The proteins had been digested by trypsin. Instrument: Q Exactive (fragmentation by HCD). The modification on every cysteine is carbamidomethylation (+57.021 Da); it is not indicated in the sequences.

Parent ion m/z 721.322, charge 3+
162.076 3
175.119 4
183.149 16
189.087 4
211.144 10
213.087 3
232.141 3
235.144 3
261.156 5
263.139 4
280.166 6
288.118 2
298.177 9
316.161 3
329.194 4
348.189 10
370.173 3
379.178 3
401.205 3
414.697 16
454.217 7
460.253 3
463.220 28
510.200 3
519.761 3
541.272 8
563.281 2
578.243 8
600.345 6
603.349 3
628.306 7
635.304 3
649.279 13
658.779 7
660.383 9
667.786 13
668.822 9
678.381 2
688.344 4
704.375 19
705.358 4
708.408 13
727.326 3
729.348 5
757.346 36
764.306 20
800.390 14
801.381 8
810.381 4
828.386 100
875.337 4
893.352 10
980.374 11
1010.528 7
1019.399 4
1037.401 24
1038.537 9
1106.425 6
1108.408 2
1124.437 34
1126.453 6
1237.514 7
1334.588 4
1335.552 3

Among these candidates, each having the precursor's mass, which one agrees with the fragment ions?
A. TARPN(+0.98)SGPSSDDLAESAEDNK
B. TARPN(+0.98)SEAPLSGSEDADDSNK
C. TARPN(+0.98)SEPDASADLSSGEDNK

The answer is TARPN(+0.98)SEAPLSGSEDADDSNK, option B.

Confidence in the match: high
Annotation: 828.386 (b8), 757.346 (b7), 1124.437 (y11), 463.220 (y4), 1037.401 (y10), 764.306 (y7), 183.149 (internal-PL-CO), 414.697 (b8^2+), 800.390 (a8), 649.279 (y6), 667.786 (y13^2+), 980.374 (y9), 893.352 (y8), 348.189 (y3), 211.144 (internal-PL), 298.177 (internal-PLS), 1038.537 (b10), 578.243 (y5), 541.272 (b5), 628.306 (b6), 658.779 (y13-H2O^2+), 1237.514 (y12), 1010.528 (a10), 454.217 (b9-H2O^2+), 1106.425 (y11-H2O), 280.166 (internal-PLS-H2O), 261.156 (y2), 1334.588 (y13), 329.194 (b3), 1019.399 (y10-H2O), 810.381 (b8-H2O), 875.337 (y8-H2O), 379.178 (b7^2+), 519.761 (b10^2+), 213.087 (internal-PN(+0.98)), 635.304 (b13^2+), 510.200 (y10-H2O^2+), 370.173 (b7-H2O^2+), 563.281 (b11^2+), 288.118 (internal-SEA)